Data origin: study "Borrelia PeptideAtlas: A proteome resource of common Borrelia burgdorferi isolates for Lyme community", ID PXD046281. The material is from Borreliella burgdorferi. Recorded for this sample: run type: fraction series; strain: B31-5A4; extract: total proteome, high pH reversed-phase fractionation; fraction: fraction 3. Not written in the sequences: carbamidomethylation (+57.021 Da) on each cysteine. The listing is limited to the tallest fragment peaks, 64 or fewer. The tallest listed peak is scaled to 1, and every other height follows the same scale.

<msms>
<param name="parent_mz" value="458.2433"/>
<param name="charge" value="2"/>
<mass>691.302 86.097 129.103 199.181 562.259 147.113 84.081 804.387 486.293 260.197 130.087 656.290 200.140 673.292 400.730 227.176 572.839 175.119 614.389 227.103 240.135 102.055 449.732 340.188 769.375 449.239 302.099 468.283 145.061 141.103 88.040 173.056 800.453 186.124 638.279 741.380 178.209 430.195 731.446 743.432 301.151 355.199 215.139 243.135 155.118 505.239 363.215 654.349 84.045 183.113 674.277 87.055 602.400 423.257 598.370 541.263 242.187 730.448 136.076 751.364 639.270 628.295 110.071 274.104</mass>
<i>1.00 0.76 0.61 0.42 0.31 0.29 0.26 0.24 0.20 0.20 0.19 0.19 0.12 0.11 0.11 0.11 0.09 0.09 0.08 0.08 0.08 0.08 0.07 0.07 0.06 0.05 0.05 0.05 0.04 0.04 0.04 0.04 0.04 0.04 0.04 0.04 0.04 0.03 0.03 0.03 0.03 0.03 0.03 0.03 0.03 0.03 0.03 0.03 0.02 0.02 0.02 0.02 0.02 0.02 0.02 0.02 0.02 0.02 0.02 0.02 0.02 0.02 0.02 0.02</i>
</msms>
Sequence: N[Deamidated]GEKPEIK, probability 0.99
Modifications: deamidation on N1
Calculated monoisotopic mass: 914.4709 Da
Precursor error: +1.2 ppm
Bonds covered: 6 of 7
Peaks accounted for: y1 147.113, y2 260.197, y4 486.293, y5 614.389, y6 743.432, y7 800.453, y7^2+ 400.730, b2 173.056, b3 302.099, b4 430.195, b6 656.290, b7 769.375, y1-H2O 129.103, y1-NH3 130.087, y2-H2O 242.187, y4-H2O 468.283, y6-H2O^2+ 363.215, b6-H2O 638.279, b6-NH3 639.270, b7-H2O 751.364, a1 88.040, a2 145.061, a3 274.104, a6 628.295, a7 741.380, prec-H2O^2+ 449.239, prec-NH3^2+ 449.732, PEI internal 340.188, EKP internal 355.199, E-H2O immonium 84.045, K-NH3 immonium 84.081, L/I immonium 86.097, E immonium 102.055